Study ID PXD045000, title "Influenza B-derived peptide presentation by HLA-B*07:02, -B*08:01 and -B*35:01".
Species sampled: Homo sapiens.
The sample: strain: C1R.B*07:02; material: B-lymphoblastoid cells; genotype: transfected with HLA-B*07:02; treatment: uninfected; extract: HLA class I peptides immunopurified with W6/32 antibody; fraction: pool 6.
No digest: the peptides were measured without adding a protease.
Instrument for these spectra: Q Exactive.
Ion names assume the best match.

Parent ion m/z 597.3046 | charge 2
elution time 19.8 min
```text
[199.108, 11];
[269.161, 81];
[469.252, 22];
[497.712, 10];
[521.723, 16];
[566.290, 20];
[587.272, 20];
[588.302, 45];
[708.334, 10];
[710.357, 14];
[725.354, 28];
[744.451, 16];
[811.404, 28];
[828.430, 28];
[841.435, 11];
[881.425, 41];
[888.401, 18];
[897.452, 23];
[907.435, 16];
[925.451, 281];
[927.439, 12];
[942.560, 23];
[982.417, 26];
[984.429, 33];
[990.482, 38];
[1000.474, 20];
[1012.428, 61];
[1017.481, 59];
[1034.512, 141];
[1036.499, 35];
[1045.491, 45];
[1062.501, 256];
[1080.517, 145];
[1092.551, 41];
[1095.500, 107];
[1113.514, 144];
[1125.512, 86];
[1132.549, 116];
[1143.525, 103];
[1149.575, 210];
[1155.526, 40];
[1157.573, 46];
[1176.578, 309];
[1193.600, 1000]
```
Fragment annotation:
  199.108 b(2)
  269.161 y(2)
  469.252 b(4)
  588.302 parent-H2O(2+)
  708.334 y(7)-NH3
  710.357 b(7)
  725.354 y(7)
  811.404 b(8)
  897.452 a(9)
  907.435 b(9)-H2O
  925.451 b(9)
  1034.512 a(10)
  1062.501 b(10)
  1092.551 y(10)
  1193.600 parent
Matches: {"TPRNPGSTNHI": "99%"}
PTMs: none | Theoretical neutral mass: 1192.5949 Da | Mass error: -0.2 ppm | Share of listed intensity explained: 52% | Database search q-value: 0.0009 | From protein: WD repeat-containing protein 47 (WDR47, O94967) | Organism: Homo sapiens | Order not shown by the fragments: R3-N4, P5-S7